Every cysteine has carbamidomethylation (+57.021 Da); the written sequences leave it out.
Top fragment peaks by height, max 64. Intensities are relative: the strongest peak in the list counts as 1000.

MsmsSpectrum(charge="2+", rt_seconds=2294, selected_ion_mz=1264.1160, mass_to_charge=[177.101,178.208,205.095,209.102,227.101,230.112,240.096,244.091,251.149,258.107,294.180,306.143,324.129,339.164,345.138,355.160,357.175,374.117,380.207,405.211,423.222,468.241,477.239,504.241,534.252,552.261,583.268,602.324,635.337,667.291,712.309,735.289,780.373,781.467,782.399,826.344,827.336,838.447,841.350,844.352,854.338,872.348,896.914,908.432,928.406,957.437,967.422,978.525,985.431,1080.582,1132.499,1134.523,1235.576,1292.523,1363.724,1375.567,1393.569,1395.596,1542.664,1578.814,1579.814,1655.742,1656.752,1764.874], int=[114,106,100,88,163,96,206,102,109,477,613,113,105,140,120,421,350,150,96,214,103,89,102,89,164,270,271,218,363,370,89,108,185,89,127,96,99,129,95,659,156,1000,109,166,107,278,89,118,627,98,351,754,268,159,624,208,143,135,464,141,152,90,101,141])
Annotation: 602.324 is y5; 838.447 is y7; 1080.582 is y9; 1363.724 is y12; 1578.814 is y14; 1764.874 is y16; 258.107 is b2; 357.175 is b3; 504.241 is b4; 240.096 is b2-H2O; 339.164 is b3-H2O; 230.112 is a2; 1579.814 is y14 13C
Peptide call: (ac)-SQVFSTAADSQPSVEIHVLQGER
Conf.: 30%
Runners-up: none found

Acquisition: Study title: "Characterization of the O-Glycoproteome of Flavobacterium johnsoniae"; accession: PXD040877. The sample originates from Flavobacterium johnsoniae UW101. Recorded for this sample: strain: UW101; material: soluble fraction; extract: SDS-PAGE gel bands, trypsin digest. The proteins were cleaved with trypsin. MS used: Orbitrap Fusion Lumos.